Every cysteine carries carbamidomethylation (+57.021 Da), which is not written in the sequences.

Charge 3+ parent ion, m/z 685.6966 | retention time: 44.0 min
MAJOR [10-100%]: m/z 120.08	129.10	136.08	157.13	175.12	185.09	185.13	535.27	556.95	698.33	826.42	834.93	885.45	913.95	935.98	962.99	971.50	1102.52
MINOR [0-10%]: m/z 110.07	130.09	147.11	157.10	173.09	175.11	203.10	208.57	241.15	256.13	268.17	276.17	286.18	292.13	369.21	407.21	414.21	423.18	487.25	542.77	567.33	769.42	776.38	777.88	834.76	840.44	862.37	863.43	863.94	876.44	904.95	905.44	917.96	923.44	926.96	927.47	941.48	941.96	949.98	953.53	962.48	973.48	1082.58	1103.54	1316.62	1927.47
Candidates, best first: {"LATTPVRVDEFKYQMTR": "confident"}
PTMs: none
Calculated mass: 2054.0619 Da
Error: +3.0 ppm
Share of listed intensity explained: 82%
Bond coverage: 13 of 16
Taxon: Homo sapiens
Neutral mass: 2054.068 Da
What each peak is: 120.08: Imm-F | 136.08: Imm-Y | 157.13: a2 | 173.09: internal-AT | 175.11: internal-TT-CO | 175.12: y1 | 185.09: internal-TT-H2O | 185.13: b2 | 203.10: internal-TT | 268.17: b3-H2O | 276.17: y2 | 286.18: b3 | 292.13: internal-YQ | 369.21: b4-H2O | 407.21: y3 | 487.25: y7^2 | 535.27: y4 | 542.77: y8-H2O^2 | 567.33: internal-PVRVD | 698.33: y5 | 777.88: y12-NH3^2 | 826.42: y6 | 834.93: y13^2 | 876.44: y14-H2O^2 | 885.45: y14^2 | 926.96: y15-H2O^2 | 927.47: y15-NH3^2 | 935.98: y15^2 | 953.53: b9 | 962.48: y16-H2O^2 | 962.99: y16-NH3^2 | 971.50: y16^2 | 973.48: y7 | 1082.58: b10 | 1102.52: y8 | 1316.62: y10

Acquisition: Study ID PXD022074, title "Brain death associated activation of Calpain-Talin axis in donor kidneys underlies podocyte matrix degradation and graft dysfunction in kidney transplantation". The sample analysed here came from Homo sapiens. Recorded for this sample: run type: fraction series; material: kidney cortex biopsy, pooled; fraction: gel slice 08. The digest was prepared with trypsin. The peptides were measured on Q Exactive HF.